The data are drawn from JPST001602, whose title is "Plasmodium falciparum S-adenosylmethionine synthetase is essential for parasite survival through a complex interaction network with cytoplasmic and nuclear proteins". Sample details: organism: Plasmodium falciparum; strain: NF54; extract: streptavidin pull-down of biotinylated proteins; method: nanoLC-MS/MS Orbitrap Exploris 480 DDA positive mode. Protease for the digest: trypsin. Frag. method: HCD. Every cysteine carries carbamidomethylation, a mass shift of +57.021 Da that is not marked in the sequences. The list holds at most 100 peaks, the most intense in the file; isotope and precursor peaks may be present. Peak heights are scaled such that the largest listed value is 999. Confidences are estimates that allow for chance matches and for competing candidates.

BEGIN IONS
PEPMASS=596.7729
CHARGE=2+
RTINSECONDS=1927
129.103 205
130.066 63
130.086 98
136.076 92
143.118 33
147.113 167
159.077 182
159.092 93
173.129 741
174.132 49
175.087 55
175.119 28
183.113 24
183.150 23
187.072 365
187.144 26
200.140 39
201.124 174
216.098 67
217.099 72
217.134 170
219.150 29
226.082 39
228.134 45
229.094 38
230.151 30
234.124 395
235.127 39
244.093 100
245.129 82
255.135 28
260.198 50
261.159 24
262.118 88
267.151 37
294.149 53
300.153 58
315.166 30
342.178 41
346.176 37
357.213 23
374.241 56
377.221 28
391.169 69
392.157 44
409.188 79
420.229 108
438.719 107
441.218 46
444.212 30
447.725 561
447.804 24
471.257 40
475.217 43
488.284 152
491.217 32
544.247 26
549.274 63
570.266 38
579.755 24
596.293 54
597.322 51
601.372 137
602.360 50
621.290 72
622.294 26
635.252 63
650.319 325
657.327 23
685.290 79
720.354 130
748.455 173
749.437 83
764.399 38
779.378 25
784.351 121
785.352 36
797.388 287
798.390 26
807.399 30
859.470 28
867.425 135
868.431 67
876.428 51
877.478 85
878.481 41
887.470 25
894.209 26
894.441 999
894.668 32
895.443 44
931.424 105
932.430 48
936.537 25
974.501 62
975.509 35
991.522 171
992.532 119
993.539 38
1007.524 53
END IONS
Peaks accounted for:
  147.113 y_1
  294.149 y_2
  441.218 y_3
  570.266 y_4
  685.290 y_5
  784.351 y_6
  931.424 y_7
  262.118 b_2
  409.188 b_3
  129.103 y_1-H2O
  130.086 y_1-NH3
  230.151 y_2-CH4SO
  377.221 y_3-CH4SO
  621.290 y_5-CH4SO
  720.354 y_6-CH4SO
  867.425 y_7-CH4SO
  392.157 b_3-NH3
  234.124 a_2
  235.127 a_2 13C
  622.294 y_5-CH4SO 13C
  785.352 y_6 13C
  868.431 y_7-CH4SO 13C
  932.430 y_7 13C
First choice: NFFVDEFM[+15.9949]K
ID confidence: 99%
Formula: C56H77N11O16S
Calculated mass: 1191.5270 Da
Precursor error: +3.5 ppm
Share of listed intensity explained: 22%
Bond coverage: 7 of 8
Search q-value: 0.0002
Observed mass: 1191.531 Da
Stretches of unproven order: N1-F2
Further peaks fit a co-eluting peptide: SLNEFINNLK, charge 2, m/z 596.32; its peaks: b_2 201.124, y_2 260.198, b_3 315.166, y_3 374.241, b_4 444.212, y_4 488.284, y_5 601.372, y_7 877.478, y_8 991.522